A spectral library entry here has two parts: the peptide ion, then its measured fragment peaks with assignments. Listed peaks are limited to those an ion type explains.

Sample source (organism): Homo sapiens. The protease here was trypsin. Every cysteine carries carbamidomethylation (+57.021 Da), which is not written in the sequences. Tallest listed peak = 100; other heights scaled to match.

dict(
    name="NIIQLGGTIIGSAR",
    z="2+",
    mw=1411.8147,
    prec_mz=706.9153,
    peak_list=[
    (341.214,15.5,"b(3)+"),
    (355.237,7.5,"internal IIQ"),
    (390.203,12.3,"y(4)+"),
    (469.279,16.6,"b(4)+"),
    (503.294,12.1,"y(5)+"),
    (593.353,7.1,"y(12)++"),
    (698.408,12.9,"parent-NH3++"),
    (717.415,6.9,"y(7)+"),
    (774.454,10.2,"y(8)+"),
    (831.465,100.0,"y(9)+"),
    (944.555,17.7,"y(10)+"),
    (1054.608,7.0,"y(11)-H2O+"),
    (1072.610,70.1,"y(11)+"),
    (1185.699,22.7,"y(12)+")
]
)
Confidence in the match: 0.99

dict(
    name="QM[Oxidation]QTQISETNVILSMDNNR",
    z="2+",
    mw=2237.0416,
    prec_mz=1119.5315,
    peak_list=[
    (259.079,17.4,"b(2)-NH3+"),
    (403.209,45.6,"y(3)+"),
    (488.189,19.8,"b(4)-NH3+"),
    (505.210,21.3,"b(4)+"),
    (518.223,27.3,"y(4)+"),
    (616.231,28.0,"b(5)-NH3+"),
    (633.263,19.2,"b(5)+"),
    (649.267,73.3,"y(5)+"),
    (729.319,69.9,"b(6)-NH3+"),
    (736.306,46.2,"y(6)+"),
    (849.394,47.4,"y(7)+"),
    (962.471,56.9,"y(8)+"),
    (1046.433,30.6,"b(9)-NH3+"),
    (1055.494,21.3,"y(18)++"),
    (1087.532,21.9,"parent-CH4SO++"),
    (1110.516,100.0,"parent-H2O++"),
    (1259.598,22.3,"y(11)-NH3+"),
    (1492.694,39.5,"y(13)+")
]
)
Confidence in the match: 0.99